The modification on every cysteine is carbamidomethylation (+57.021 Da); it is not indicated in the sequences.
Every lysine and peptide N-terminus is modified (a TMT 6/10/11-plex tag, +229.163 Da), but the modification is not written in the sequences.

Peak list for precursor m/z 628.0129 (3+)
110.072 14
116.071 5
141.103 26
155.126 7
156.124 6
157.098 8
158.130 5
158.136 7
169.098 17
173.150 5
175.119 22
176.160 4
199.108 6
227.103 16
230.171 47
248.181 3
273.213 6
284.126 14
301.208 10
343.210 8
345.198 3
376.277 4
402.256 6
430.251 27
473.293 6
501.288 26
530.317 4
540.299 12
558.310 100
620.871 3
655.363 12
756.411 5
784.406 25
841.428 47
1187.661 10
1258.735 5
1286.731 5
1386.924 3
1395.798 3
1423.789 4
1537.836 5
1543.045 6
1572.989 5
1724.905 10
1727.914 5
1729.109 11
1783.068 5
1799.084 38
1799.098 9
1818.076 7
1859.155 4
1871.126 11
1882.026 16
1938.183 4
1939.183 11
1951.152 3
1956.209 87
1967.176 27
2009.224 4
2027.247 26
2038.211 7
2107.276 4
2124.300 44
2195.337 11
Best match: DGKWQNVHFHR (confidence 0.90)
Formula: C80[13C]8H130N24[15N]2O20 | Theoretical neutral mass: 1881.0164 Da | Matched intensity: 15% | Bonds covered: 5 of 10 | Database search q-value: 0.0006 | Organism: Homo sapiens
Fragment matches: 110.072 (imm H); 175.119 (y1); 230.171 (whole tag); 345.198 (b1); 1187.661 (b6); 1258.735 (a7); 1286.731 (b7); 1395.798 (a8); 1423.789 (b8); 1537.836 (y10); 1882.026 (precursor)

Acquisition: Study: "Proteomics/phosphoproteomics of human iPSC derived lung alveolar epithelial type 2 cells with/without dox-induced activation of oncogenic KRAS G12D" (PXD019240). Species: Homo sapiens. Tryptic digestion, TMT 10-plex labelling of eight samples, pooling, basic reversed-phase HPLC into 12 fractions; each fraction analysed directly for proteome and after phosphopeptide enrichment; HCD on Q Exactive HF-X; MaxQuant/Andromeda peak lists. Sample details: strain: iPSC line with NKX2-1 GFP and SFTPC tdTomato reporters; material: iPSC-derived alveolar epithelial type 2 cells; genotype: doxycycline-inducible KRAS G12D in AAVS1; extract: whole proteome; tmt mix: doxycycline vs vehicle. Digestion protease: trypsin. Data acquired on Q Exactive HF-X. The software merged each recognised isotope cluster into one peak at charge 1.